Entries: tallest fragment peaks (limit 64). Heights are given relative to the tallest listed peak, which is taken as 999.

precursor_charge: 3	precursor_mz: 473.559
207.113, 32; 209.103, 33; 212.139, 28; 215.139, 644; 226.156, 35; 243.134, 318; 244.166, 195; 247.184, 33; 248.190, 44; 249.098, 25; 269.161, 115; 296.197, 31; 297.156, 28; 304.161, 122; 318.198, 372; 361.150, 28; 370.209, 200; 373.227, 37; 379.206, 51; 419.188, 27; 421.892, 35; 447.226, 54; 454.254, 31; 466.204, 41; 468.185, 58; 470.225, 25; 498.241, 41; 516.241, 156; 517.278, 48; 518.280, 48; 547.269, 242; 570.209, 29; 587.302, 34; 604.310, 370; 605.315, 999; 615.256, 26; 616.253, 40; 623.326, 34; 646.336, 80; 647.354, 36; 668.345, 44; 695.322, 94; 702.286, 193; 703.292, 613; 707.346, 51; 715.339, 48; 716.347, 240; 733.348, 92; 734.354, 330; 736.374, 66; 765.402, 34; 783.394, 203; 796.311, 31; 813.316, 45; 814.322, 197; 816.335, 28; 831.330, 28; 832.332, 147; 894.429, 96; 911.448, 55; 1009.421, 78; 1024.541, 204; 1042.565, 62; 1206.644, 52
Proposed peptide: GGS[+79.9663]LLQHVGGDHR[+6.0201] (confident)
PTMs: phosphorylation on S3 and a heavy SILAC label on R13 | Matched intensity: 18% | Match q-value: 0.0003 | Source protein: E3 ubiquitin-protein ligase RNFT2 (RNFT2, Q96EX2) | Species: Homo sapiens | Precursor neutral mass: 1417.655 Da
Annotated peaks: 318.198 y2 +HR[+6.0201], 547.269 y5 +GGD, 646.336 y6 +V, 783.394 y7 +H, 911.448 y8 +Q, 1024.541 y9 +L, 894.429 y8-17, 447.226 y8-18^2+, 1206.644 y11-98, 297.156 b4-98

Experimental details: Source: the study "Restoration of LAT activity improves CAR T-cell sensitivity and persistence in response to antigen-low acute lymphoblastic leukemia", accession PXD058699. organism=Homo sapiens. The proteins had been digested by trypsin. MS instrument: Q Exactive HF-X. Peaks come from MaxQuant's processed lists, in which most multiply charged fragments are given as 1+.